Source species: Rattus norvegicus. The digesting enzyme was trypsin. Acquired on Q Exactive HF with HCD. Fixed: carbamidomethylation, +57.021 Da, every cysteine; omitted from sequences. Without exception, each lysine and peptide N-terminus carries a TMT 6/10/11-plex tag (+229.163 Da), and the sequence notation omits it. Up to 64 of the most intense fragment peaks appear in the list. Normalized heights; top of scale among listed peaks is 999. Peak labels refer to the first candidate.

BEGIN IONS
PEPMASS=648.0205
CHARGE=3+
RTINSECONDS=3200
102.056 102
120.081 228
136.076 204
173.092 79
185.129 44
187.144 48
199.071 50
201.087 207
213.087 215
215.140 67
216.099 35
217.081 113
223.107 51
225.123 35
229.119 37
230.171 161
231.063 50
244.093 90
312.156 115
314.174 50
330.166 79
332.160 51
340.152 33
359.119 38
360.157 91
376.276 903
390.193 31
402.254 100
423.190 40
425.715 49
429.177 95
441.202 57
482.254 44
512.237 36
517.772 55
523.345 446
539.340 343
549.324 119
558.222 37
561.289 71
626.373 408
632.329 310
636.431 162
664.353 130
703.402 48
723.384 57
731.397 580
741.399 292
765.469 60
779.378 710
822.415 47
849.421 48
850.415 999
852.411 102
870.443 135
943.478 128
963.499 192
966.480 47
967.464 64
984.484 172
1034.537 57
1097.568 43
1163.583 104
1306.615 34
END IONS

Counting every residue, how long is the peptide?
13 amino acid residues.

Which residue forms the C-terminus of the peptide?
K, that is, lysine.

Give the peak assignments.
376.276 = y1, 523.345 = y2, 636.431 = y3, 765.469 = y4, 561.289 = b3, 632.329 = b4, 731.397 = b5, 943.478 = b7, 1306.615 = b10, 1097.568 = y7-NH3, 402.254 = a2, 703.402 = a5, 312.156 = internal VPD, 330.166 = internal SEL, 360.157 = internal PDF, 102.056 = Imm-E, 120.081 = Imm-F, 230.171 = tag ion

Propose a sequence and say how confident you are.
AEMAVPDFSELFK [99%]

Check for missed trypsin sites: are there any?
Zero.

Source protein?
Endoplasmic reticulum transmembrane helix translocase (Atp13a1, A6KAB6), residues 221 to 233.